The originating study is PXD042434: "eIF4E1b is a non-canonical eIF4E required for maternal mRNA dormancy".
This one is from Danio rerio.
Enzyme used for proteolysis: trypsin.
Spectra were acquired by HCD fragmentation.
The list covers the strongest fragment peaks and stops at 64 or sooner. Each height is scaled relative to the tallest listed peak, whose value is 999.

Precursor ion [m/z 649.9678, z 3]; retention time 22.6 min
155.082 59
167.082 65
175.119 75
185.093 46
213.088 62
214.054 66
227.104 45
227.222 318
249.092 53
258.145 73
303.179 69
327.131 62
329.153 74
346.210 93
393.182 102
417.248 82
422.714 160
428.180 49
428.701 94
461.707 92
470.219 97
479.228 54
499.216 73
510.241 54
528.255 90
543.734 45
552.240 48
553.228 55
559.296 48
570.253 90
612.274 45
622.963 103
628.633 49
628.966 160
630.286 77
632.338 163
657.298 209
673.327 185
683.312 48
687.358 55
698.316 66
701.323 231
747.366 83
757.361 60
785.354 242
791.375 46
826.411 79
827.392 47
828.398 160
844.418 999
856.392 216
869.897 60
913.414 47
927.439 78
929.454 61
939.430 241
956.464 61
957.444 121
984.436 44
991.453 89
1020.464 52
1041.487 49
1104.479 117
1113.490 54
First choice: ERNQEQATM(ox)PDNTAAQK - 0.99
Mods: oxidation on M9
Calculated monoisotopic mass: 1946.8752 Da
Mass error: +3.3 ppm
Explained intensity: 65%
Bond coverage: 10 of 16
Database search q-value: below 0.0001
Protein match: Myosin-11a isoform X1 (myh11a, A0A8M9QFE6)
Position in protein: 371-387
Neutral mass: 1946.882 Da
Order taken from the database: E1-Q4, N12-T13, A15-K17
Interpreted peaks: 346.210 (y3), 417.248 (y4), 632.338 (y6), 747.366 (y7), 844.418 (y8), 422.714 (y8(2+)), 991.453 (y9), 528.255 (b4), 657.298 (b5), 329.153 (b5(2+)), 785.354 (b6), 393.182 (b6(2+)), 856.392 (b7), 428.701 (b7(2+)), 957.444 (b8), 479.228 (b8(2+)), 1104.479 (b9), 258.145 (y2-17), 826.411 (y8-18), 827.392 (y8-17), 510.241 (b4-18), 939.430 (b8-18), 470.219 (b8-18(2+)), 543.734 (b9-18(2+)), 757.361 (a6), 828.398 (a7), 929.454 (a8), 628.633 (parent-64(3+)), 185.093 (internal PD-28), 213.088 (internal PD), 249.092 (internal TM(ox)), 327.131 (internal PDN), 428.180 (internal PDNT), 499.216 (internal PDNTA), 570.253 (internal PDNTAA)